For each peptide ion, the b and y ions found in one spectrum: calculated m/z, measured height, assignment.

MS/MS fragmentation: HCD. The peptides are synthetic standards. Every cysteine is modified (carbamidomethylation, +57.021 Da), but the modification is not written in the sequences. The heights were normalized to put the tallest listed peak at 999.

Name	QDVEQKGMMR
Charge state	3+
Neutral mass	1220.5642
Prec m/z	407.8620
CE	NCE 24
175.119 ... 375 "y1"
244.093 ... 71 "b2"
311.662 ... 369 "y5++"
375.691 ... 109 "y6++"
437.200 ... 104 "y3"
440.212 ... 520 "y7++"
489.747 ... 582 "y8++"
494.221 ... 999 "y4"
547.260 ... 339 "y9++"
622.316 ... 319 "y5"

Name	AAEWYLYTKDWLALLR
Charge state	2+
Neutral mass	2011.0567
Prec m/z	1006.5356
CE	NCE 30
143.081 ... 51 "b2"
175.119 ... 173 "y1"
272.124 ... 103 "b3"
288.203 ... 73 "y2"
458.203 ... 102 "b4"
472.324 ... 54 "y4"
585.408 ... 55 "y5"
621.267 ... 130 "b5"
696.406 ... 47 "y11++"
734.351 ... 102 "b6"
771.488 ... 200 "y6"
777.938 ... 88 "y12++"
870.977 ... 999 "y13++"
886.515 ... 210 "y7"
935.499 ... 106 "y14++"
1014.609 ... 79 "y8"
1115.657 ... 207 "y9"
1278.720 ... 256 "y10"
1391.805 ... 205 "y11"
1554.868 ... 93 "y12"

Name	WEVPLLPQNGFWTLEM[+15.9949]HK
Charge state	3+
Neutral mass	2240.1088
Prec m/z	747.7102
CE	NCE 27
147.113 ... 11 "y1"
284.172 ... 10 "y2"
316.129 ... 693 "b2"
415.198 ... 179 "b3"
431.207 ... 31 "y3"
480.734 ... 10 "y7++"
560.250 ... 14 "y4"
639.800 ... 11 "y10++"
673.334 ... 48 "y5"
738.419 ... 110 "b6"
752.356 ... 714 "y12++"
774.381 ... 61 "y6"
808.898 ... 173 "y13++"
865.440 ... 55 "y14++"
913.967 ... 999 "y15++"
960.461 ... 53 "y7"
963.501 ... 273 "y16++"
1028.022 ... 14 "y17++"
1164.551 ... 31 "y9"
1278.594 ... 29 "y10"
1503.705 ... 165 "y12"
1616.789 ... 11 "y13"

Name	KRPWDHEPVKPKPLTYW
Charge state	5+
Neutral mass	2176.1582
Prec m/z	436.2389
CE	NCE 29
205.097 ... 999 "y1"
274.145 ... 34 "b6+++"
285.203 ... 59 "b2"
368.160 ... 83 "y2"
410.714 ... 494 "b6++"
453.255 ... 119 "y11+++"
475.236 ... 986 "b7++"
500.281 ... 73 "b12+++"
523.762 ... 182 "b8++"
570.326 ... 56 "b14+++"
573.296 ... 214 "b9++"
604.009 ... 472 "b15+++"
683.362 ... 168 "b5"
949.464 ... 107 "b7"

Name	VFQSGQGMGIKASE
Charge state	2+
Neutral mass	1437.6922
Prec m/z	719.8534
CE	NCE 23
148.060 ... 121 "y1"
235.092 ... 269 "y2"
247.144 ... 480 "b2"
306.130 ... 134 "y3"
375.203 ... 403 "b3"
434.225 ... 715 "y4"
462.235 ... 161 "b4"
489.240 ... 8 "y10++"
519.256 ... 75 "b5"
532.756 ... 12 "y11++"
547.309 ... 86 "y5"
567.292 ... 23 "b11++"
596.785 ... 774 "y12++"
602.811 ... 180 "b12++"
604.330 ... 461 "y6"
646.327 ... 171 "b13++"
647.315 ... 157 "b6"
670.319 ... 354 "y13++"
704.336 ... 72 "b7"
735.371 ... 127 "y7"
792.392 ... 544 "y8"
835.377 ... 120 "b8"
892.398 ... 74 "b9"
920.451 ... 117 "y9"
977.472 ... 493 "y10"
1005.482 ... 265 "b10"
1064.504 ... 999 "y11"
1133.577 ... 76 "b11"
1192.563 ... 455 "y12"
1204.614 ... 159 "b12"
1291.646 ... 34 "b13"
1339.631 ... 65 "y13"

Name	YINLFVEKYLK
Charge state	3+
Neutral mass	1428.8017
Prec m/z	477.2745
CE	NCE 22
147.113 ... 18 "y1"
260.197 ... 6 "y2"
277.155 ... 123 "b2"
340.703 ... 3 "y5++"
390.237 ... 10 "y6++"
391.198 ... 15 "b3"
423.260 ... 11 "y3"
463.771 ... 33 "y7++"
504.282 ... 12 "b4"
520.313 ... 53 "y8++"
551.355 ... 10 "y4"
577.334 ... 999 "y9++"
633.876 ... 270 "y10++"
651.350 ... 11 "b5"
680.398 ... 21 "y5"
779.466 ... 34 "y6"
926.535 ... 61 "y7"
1007.556 ... 8 "b8"
1039.619 ... 4 "y8"
1170.619 ... 3 "b9"

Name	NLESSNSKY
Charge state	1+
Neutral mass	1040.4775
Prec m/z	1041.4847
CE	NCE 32
228.134 ... 999 "b2"
310.176 ... 400 "y2"
357.177 ... 710 "b3"
397.208 ... 237 "y3"
444.209 ... 251 "b4"
511.251 ... 362 "y4"
531.241 ... 119 "b5"
598.283 ... 369 "y5"
645.284 ... 90 "b6"
685.315 ... 850 "y6"
732.316 ... 269 "b7"
814.358 ... 408 "y7"
860.411 ... 95 "b8"
927.442 ... 125 "y8"

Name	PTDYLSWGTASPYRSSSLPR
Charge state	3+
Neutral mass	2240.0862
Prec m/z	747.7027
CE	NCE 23
175.119 ... 8 "y1"
199.108 ... 185 "b2"
314.135 ... 181 "b3"
477.198 ... 218 "b4"
531.788 ... 91 "y9++"
575.304 ... 71 "y10++"
590.282 ... 237 "b5"
610.823 ... 52 "y11++"
646.352 ... 9 "y6"
661.347 ... 60 "y12++"
677.314 ... 100 "b6"
689.857 ... 481 "y13++"
782.897 ... 342 "y14++"
826.413 ... 999 "y15++"
863.393 ... 48 "b7"
882.955 ... 387 "y16++"
964.487 ... 208 "y17++"
1021.463 ... 43 "b9"
1022.000 ... 474 "y18++"
1072.524 ... 296 "y19++"

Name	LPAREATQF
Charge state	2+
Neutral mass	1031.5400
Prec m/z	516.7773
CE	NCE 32
166.086 ... 803 "y1"
211.144 ... 125 "b2"
294.145 ... 142 "y2"
319.685 ... 52 "b6++"
370.208 ... 107 "b7++"
434.238 ... 172 "b8++"
438.282 ... 53 "b4"
460.235 ... 645 "y8++"
567.325 ... 91 "b5"
638.362 ... 333 "b6"
739.410 ... 863 "b7"
751.373 ... 82 "y6"
822.410 ... 497 "y7"
867.468 ... 633 "b8"
919.463 ... 999 "y8"